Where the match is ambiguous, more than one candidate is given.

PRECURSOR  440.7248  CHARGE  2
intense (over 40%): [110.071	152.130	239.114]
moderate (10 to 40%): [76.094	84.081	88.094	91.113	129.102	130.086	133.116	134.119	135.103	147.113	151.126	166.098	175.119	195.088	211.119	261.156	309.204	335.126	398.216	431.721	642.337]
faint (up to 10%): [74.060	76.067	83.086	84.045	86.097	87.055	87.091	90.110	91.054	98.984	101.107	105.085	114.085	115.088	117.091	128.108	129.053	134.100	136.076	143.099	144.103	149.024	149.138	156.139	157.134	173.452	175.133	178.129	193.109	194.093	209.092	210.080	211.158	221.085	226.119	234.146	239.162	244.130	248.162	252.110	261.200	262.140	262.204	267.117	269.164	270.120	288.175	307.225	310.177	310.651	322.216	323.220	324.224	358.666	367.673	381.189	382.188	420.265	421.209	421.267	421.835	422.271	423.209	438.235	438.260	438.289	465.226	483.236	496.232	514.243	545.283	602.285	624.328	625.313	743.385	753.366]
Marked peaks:
147.113,y1 +K
261.156,y2 +N
398.216,y3 +H
545.283,y4 +F
642.337,y5 +P
743.385,y6 +T
239.114,b2 +HT
483.236,b4 +PF
310.651,b5²⁺ +H
367.673,b6²⁺ +N
129.102,y1-H2O
130.086,y1-NH3
244.130,y2-NH3
381.189,y3-NH3
625.313,y5-NH3
465.226,b4-H2O
602.285,b5-H2O
358.666,b6-H2O²⁺
211.119,a2
431.721,precursor-H2O²⁺
382.188,internal PFH
496.232,internal PFHN
74.060,imm(T)
84.081,imm(K-NH3)
87.055,imm(N)
101.107,imm(K)
110.071,imm(H)
Proposed sequence: HTPFHNK (confident)
Modified residues: none; Chemical formula: C40H57N13O10; Monoisotopic mass: 879.4351 Da; Explained intensity: 43%; Measured neutral mass: 879.435 Da; Residues the ladder does not order: none

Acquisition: Experimental condition: organism: mouse cecal microbiota; treatment: 100% U-13C glucose labelling; medium: deoxygenated M9 medium with 0.3 g/L sodium thioglycolate; setting: anaerobic incubation. Cleavage enzyme: trypsin. Instrument: Orbitrap Fusion Lumos (fragmentation by HCD).